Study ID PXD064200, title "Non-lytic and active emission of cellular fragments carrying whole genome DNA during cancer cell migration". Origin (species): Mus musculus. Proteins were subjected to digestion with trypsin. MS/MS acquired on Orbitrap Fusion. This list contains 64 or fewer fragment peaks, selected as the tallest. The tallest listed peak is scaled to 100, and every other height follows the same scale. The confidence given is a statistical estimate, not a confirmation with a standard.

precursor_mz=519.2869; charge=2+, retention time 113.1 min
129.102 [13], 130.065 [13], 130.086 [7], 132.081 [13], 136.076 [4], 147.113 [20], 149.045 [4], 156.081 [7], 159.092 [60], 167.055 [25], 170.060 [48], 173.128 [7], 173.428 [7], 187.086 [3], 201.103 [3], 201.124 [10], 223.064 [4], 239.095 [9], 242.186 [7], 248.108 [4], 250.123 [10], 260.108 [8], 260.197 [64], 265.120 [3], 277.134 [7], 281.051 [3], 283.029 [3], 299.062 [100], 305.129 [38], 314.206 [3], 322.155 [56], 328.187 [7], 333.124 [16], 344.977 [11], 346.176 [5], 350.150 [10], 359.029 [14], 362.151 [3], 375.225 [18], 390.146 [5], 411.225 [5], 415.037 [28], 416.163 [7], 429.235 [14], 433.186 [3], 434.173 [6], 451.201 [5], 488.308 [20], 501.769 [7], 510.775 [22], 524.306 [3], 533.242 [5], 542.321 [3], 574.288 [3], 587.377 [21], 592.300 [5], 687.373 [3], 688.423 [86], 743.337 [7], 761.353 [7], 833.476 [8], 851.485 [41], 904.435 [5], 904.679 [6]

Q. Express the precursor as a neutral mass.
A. Taking the proton mass 1.00728 off the m/z and then multiplying by 2 gives 1036.559 Da.

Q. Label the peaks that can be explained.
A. [(147.11, "y1"), (260.20, "y2"), (375.23, "y3"), (488.31, "y4"), (587.38, "y5"), (688.42, "y6"), (851.49, "y7"), (350.15, "b2"), (451.20, "b3"), (129.10, "y1-H2O"), (130.09, "y1-NH3"), (242.19, "y2-H2O"), (833.48, "y7-H2O"), (433.19, "b3-H2O"), (322.16, "a2"), (510.78, "prec-NH3++"), (173.13, "internal TV-CO"), (201.12, "internal TV"), (265.12, "internal YT"), (314.21, "internal TVL"), (328.19, "internal VLD"), (429.24, "internal TVLD"), (136.08, "Imm-Y"), (159.09, "Imm-W")]

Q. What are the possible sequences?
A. WYTVLDLK 99%

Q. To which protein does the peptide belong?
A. Gag-Pol polyprotein (gag-pro-pol, G4V4Z1), residues 802 to 809; number of other genes with the same peptide: 6.

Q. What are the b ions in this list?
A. b2 and b3.

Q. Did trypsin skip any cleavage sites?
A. No missed cleavages.